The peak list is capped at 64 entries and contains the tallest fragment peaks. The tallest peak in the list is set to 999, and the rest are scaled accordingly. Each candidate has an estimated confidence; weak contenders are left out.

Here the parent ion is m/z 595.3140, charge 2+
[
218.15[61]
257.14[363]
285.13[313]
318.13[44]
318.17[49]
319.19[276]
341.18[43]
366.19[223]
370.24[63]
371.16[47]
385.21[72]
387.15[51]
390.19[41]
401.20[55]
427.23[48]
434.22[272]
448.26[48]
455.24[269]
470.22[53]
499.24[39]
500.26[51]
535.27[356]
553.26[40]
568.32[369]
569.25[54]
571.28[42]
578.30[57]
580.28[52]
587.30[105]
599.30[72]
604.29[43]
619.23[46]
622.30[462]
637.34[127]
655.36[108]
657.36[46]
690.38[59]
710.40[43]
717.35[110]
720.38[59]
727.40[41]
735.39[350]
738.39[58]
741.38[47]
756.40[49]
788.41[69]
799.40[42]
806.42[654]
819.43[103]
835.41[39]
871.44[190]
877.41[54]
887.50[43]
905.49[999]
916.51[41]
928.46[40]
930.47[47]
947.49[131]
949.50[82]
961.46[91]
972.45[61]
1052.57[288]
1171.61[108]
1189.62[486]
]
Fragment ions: 218.15 (y2), 319.19 (y3), 434.22 (y4), 535.27 (y5), 622.30 (y6), 735.39 (y7), 806.42 (y8), 905.49 (y9), 1052.57 (y10), 285.13 (b2), 455.24 (b4), 568.32 (b5), 655.36 (b6), 756.40 (b7), 871.44 (b8), 604.29 (y6-H2O), 788.41 (y8-H2O), 887.50 (y9-H2O), 366.19 (b3-H2O), 637.34 (b6-H2O), 738.39 (b7-H2O), 257.14 (a2), 1189.62 (parent), 318.13 (TN[Deamidated]T internal)
Top candidate: HFVALSTN[Deamidated]TAK 99%
Modifications: deamidation on N8
Monoisotopic mass: 1188.6139 Da
Explained intensity: 73%
Cleavages seen: 9 of 10
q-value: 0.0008
Measured neutral mass: 1188.613 Da

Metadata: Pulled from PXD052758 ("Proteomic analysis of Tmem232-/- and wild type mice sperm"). Sample species: Mus musculus. Sample conditions: material: sperm from caudal epididymis; time: 8 weeks old; multiplexed genotypes: Tmem232 knockout and wild type. Enzyme used for proteolysis: trypsin. Acquisition was done on timsTOF Pro. Fragment m/z values are singly charged equivalents where a charge could be assigned, and as recorded otherwise.